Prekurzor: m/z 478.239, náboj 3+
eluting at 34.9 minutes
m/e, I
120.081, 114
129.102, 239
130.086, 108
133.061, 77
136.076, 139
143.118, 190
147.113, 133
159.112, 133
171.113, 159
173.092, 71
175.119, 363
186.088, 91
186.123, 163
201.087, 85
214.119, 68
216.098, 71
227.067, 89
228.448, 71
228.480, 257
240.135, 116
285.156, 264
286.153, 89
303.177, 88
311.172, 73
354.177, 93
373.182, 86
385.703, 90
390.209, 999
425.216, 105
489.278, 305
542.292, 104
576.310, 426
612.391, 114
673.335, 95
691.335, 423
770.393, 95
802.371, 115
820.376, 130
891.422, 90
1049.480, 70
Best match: VANVSAAEDSVSQR
Confidence: almost certain, 99%
Could also be: none in contention
Formula: C57H97N19O24
Monoisotopic mass: 1431.6954 Da
Share of listed intensity explained: 68%
Cleavages seen: 11 of 13
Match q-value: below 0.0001
From protein: Probable ATP-dependent RNA helicase DDX56 (DDX56, Q9NY93)
Species: Homo sapiens
Residues the ladder does not order: V1-A2, S5-A6
Peak annotations:
mz,ion
175.119,y1
303.177,y2
390.209,y3
489.278,y4
576.310,y5
691.335,y6
820.376,y7
891.422,y8
1049.480,y10
171.113,b2
285.156,b3
542.292,b6
286.153,y2-17
373.182,y3-17
802.371,y7-18
143.118,a2
173.092,internal AE-28
186.088,internal AN
186.123,internal NV-28
201.087,internal AE
214.119,internal NV
216.098,internal SQ

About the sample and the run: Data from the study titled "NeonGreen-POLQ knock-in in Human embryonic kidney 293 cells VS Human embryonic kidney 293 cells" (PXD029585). Sample: Homo sapiens. Pull-down of endogenously NeonGreen-tagged DNA polymerase theta (Polθ) from nuclear extracts of HEK-293T knock-in cells to identify its binding partners, compared with the same beads incubated in extracts of untagged parental HEK cells. The study addresses how Polθ repairs DNA double-strand breaks in mitosis and interacts with homologous recombination proteins; three independent experiments were analysed. Nuclear extracts (5 mg) immunoprecipitated with mNeonGreen-Trap magnetic agarose beads, on-bead trypsin/LysC digestion, C18 StageTip desalting; label-free nanoLC-MS/MS on Orbitrap Exploris 480. Conditions of this sample: strain: HEK-293T; material: nuclear extract; extract: mNeonGreen-Trap immunoprecipitation. Cleaved with trypsin. Mass spectrometer: Orbitrap Exploris 480. Fragmentation method: HCD.